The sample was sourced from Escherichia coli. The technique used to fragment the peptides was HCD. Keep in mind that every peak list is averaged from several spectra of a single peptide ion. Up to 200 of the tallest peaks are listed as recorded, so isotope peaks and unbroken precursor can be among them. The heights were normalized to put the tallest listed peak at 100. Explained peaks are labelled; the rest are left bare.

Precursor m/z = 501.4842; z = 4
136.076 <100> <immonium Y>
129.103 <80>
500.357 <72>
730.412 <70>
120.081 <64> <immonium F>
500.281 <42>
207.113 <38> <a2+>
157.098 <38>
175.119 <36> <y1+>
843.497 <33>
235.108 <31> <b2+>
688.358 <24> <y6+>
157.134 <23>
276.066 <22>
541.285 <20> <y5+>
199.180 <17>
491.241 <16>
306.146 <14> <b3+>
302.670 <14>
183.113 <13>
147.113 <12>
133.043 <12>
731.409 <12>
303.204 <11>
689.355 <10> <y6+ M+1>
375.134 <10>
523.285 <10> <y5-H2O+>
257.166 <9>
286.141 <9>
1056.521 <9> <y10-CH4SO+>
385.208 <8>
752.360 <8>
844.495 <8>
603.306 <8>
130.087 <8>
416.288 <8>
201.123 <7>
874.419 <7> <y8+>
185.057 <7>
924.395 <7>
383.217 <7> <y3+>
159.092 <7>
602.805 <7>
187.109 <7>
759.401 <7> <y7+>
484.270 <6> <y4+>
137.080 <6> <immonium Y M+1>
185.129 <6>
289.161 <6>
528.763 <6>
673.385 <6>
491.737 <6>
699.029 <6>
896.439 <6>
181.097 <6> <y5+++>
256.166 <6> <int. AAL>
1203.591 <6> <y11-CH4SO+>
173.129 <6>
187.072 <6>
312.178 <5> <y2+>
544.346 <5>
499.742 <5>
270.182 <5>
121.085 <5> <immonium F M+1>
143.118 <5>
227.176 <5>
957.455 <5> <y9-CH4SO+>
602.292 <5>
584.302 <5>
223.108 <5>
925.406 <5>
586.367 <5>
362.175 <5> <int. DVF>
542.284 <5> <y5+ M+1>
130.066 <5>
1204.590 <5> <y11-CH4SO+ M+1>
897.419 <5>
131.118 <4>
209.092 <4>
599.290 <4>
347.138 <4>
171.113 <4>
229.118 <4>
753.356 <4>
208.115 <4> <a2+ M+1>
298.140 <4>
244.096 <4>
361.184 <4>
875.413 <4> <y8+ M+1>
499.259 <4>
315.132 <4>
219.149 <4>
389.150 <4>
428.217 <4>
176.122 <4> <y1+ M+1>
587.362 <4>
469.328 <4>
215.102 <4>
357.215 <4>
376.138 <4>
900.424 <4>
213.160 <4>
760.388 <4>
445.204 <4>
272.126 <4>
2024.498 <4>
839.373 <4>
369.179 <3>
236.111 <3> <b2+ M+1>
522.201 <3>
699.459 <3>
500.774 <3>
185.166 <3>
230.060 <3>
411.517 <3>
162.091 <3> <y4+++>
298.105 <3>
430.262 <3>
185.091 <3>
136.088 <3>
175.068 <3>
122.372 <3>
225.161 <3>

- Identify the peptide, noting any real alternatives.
  YAALCDVFVM[Oxidation]DAFGTAHR
Conf.: almost certain, 99%